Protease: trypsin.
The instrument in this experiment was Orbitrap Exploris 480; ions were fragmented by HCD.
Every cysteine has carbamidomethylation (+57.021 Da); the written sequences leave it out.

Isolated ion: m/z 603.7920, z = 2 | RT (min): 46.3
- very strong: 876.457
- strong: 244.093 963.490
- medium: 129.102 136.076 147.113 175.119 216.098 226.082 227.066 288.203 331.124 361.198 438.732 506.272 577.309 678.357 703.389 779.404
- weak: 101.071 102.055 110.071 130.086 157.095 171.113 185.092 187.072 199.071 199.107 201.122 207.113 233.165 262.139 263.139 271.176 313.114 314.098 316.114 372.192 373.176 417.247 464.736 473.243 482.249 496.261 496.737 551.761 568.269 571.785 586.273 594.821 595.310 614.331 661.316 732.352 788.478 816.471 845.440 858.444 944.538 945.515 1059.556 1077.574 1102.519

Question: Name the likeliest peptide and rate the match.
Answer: NESPTTASRPF - secure, 99%

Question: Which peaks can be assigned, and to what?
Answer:
* 263.139 = y2
* 506.272 = y4
* 577.309 = y5
* 678.357 = y6
* 779.404 = y7
* 876.457 = y8
* 438.732 = y8(2+)
* 963.490 = y9
* 482.249 = y9(2+)
* 244.093 = b2
* 331.124 = b3
* 858.444 = y8-18
* 473.243 = y9-18(2+)
* 226.082 = b2-18
* 227.066 = b2-17
* 313.114 = b3-18
* 314.098 = b3-17
* 216.098 = a2
* 157.095 = internal-SP-28
* 171.113 = internal-PT-28
* 185.092 = internal-SP
* 199.107 = internal-PT
* 102.055 = immonium E